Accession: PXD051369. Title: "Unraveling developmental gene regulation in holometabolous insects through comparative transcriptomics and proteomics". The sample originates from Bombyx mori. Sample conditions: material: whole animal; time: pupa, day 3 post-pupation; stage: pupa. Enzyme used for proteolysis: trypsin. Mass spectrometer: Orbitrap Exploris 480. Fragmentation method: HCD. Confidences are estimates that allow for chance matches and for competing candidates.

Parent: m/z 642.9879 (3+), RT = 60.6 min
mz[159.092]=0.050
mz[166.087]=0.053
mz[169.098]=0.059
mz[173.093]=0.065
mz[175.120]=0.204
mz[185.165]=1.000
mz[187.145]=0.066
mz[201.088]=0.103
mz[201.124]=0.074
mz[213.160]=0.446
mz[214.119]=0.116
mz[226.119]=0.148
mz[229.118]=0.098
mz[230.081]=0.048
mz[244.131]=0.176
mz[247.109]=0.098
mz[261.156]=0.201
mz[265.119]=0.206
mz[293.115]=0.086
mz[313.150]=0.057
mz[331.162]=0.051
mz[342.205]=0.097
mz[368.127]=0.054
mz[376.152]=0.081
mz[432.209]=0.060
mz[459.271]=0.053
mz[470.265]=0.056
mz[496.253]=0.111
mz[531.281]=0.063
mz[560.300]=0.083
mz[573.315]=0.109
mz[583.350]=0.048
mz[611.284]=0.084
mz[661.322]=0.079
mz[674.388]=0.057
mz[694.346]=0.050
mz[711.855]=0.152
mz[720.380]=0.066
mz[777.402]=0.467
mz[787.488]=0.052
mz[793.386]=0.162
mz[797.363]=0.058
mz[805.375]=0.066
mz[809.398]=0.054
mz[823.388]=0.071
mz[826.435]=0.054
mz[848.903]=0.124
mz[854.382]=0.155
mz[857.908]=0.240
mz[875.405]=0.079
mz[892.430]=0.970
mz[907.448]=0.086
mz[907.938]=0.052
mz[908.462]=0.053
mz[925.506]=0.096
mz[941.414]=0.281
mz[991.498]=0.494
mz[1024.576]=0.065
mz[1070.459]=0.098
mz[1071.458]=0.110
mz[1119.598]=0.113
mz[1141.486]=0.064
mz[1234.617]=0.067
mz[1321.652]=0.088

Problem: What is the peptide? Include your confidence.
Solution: IVEYTSDKVN[Deamidated]GFNANVR (99%)

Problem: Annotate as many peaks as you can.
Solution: 185.165 is a(2), 892.430 is y(8), 991.498 is y(9), 777.402 is y(7), 213.160 is b(2), 857.908 is y(15)(2+), 265.119 is internal YT, 175.120 is y(1), 244.131 is internal DK, 793.386 is y(14)(2+), 711.855 is y(13)(2+), 848.903 is y(15)-18(2+), 214.119 is internal NV, 1119.598 is y(10), 496.253 is y(9)(2+), 573.315 is y(5), 247.109 is internal YT-18, 229.118 is internal VE, 342.205 is b(3), 1321.652 is y(12), 907.448 is y(16)(2+), 293.115 is internal EY, 560.300 is y(10)(2+), 875.405 is y(8)-17, 201.124 is internal VE-28, 1234.617 is y(11), 720.380 is y(6), 432.209 is internal TSDK, 313.150 is internal SDK-18, 459.271 is y(4), 331.162 is internal SDK

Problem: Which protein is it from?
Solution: Putative cuticle protein (BmorCPR75, C0H6R7), residues 73 to 89.

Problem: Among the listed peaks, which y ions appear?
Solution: y1, y4, y5, y6, y7, y8, y9, y10, y11, y12, y13, y14, y15 and y16.

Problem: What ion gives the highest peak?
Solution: The signal at m/z 185.165 is annotated a(2): the first 2 residues (IV), charge 1+, minus CO.

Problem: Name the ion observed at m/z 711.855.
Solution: What appears at m/z 711.855 is y(13)(2+), namely the last 13 residues (TSDKVNGFNANVR), charge 2+.